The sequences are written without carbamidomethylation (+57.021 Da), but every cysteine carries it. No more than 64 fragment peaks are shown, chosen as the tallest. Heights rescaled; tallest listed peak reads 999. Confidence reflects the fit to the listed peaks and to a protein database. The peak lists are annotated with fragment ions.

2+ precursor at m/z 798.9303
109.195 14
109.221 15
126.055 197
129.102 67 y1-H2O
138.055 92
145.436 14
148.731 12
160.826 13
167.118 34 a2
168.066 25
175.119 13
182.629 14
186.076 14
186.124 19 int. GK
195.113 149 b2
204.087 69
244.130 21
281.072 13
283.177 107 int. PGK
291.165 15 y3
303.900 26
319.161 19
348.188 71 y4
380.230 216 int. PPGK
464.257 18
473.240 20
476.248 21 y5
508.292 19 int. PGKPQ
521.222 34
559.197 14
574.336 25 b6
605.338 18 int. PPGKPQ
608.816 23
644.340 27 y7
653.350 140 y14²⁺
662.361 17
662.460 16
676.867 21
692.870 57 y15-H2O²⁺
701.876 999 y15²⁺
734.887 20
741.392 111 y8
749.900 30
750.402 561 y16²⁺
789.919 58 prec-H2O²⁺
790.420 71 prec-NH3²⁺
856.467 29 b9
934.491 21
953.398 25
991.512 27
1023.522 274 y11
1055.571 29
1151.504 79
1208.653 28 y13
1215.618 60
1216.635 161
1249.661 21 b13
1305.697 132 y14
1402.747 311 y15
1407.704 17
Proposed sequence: PPPPGKPQGPPAQGGSK (high, 99%)
Modifications: none; Formula: C71H113N21O21; Share of listed intensity explained: 75%; Protein match: Basic salivary proline-rich protein 1 (PRB1, P04280); Taxon: Homo sapiens; Measured neutral mass: 1595.846 Da; Order taken from the database: G5-K6, P7-G9, P11-A12, G15-K17

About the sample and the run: Derived from Homo sapiens. Precursor fragmentation: HCD.